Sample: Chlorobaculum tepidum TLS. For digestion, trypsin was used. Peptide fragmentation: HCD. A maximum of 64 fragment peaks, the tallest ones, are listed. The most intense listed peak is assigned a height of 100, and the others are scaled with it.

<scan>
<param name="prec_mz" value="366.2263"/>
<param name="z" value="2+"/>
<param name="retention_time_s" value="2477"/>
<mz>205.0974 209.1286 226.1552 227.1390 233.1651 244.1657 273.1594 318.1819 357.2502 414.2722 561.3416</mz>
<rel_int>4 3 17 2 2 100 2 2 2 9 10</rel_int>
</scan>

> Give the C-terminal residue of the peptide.
The residue is lysine (K).

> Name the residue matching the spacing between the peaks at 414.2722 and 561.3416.
It works out to 147.0694, which fits phenylalanine (F) (residue mass 147.0684).

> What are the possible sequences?
GLFGIPK (99%)

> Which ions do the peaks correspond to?
205.0974 = internal-FG, 226.1552 = y2-H2O, 227.1390 = y2-NH3, 244.1657 = y2, 318.1819 = b3, 357.2502 = y3, 414.2722 = y4, 561.3416 = y5